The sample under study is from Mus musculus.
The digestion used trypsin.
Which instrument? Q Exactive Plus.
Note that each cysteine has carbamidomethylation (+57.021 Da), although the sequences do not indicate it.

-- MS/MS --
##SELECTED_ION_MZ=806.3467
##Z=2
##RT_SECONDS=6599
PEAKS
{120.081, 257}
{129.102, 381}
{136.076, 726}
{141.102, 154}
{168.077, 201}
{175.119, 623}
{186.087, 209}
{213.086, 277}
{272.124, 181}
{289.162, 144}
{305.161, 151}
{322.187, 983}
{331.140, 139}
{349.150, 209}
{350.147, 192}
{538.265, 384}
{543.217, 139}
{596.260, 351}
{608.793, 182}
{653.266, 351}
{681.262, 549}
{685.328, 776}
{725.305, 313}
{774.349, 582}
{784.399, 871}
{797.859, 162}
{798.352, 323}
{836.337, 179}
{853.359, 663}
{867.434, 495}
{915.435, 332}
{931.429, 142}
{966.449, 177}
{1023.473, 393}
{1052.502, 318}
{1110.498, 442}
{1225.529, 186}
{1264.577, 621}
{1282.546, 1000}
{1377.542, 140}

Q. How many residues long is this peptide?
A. It has 13 residues.

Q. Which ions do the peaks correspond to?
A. y1 +R at 175.119, y2 +F at 322.187, y4 +SE at 538.265, y5 +F at 685.328, y6 +V at 784.399, y7 +M[+15.9949] at 931.429, b6 at 681.262, y2-17 at 305.161, y7-64 at 867.434, a6 at 653.266, precursor-64^2+ at 774.349, int PDH at 350.147, imm(F) at 120.081, imm(Y) at 136.076

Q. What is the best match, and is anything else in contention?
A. [-17.0265]-QGYPDHM[+15.9949]VFSEFR - 0.98